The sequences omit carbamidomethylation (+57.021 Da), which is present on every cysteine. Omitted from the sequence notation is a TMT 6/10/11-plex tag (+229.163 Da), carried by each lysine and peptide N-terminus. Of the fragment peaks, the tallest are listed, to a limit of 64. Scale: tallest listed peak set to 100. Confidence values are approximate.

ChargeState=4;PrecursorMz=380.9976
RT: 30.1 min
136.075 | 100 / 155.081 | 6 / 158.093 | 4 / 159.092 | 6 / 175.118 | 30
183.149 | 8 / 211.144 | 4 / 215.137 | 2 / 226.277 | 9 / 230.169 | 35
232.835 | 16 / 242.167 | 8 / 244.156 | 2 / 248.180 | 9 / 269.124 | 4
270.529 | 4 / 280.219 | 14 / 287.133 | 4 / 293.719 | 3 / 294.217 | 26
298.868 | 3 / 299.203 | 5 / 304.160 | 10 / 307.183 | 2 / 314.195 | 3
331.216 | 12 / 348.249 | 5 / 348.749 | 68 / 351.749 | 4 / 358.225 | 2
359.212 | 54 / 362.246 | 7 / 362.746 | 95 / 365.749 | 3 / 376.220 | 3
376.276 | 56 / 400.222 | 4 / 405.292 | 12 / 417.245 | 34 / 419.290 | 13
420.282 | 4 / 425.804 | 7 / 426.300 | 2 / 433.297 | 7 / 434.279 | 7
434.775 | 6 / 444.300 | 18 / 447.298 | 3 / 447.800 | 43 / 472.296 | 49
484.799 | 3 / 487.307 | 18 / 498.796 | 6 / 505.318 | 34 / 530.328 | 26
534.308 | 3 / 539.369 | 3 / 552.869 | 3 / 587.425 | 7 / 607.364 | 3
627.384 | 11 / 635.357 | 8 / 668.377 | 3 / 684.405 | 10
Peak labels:
| m/z | ion |
|---|---|
| 175.118 | y1 |
| 304.160 | y2 |
| 417.245 | y3 |
| 530.328 | y4 |
| 627.384 | y5 |
| 314.195 | y5++ |
| 684.405 | y6 |
| 587.425 | b1 |
| 294.217 | b1++ |
| 362.746 | b2++ |
| 242.167 | b2+++ |
| 419.290 | b3++ |
| 447.800 | b4++ |
| 298.868 | b4+++ |
| 331.216 | b5+++ |
| 552.869 | b6++ |
| 158.093 | y1-NH3 |
| 287.133 | y2-NH3 |
| 400.222 | y3-NH3 |
| 230.169 | tag ion |
Suggested sequence: KHIGPLLER - 99%
Modified residues: only the fixed ones; Theoretical neutral mass: 1519.9604 Da; Backbone bonds with an ion: 8 of 8; Protein's organism: Homo sapiens; Observed mass: 1519.961 Da; Stretches of unproven order: none

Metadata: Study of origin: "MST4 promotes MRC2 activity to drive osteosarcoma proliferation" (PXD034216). Organism(s): Homo sapiens. Recorded for this sample: strain: SaOS-2; material: osteosarcoma cells; tmt mix: MST4 overexpression and empty vector control, three replicates each. Cleavage enzyme: trypsin. Fragmentation: HCD; instrument: Orbitrap Fusion.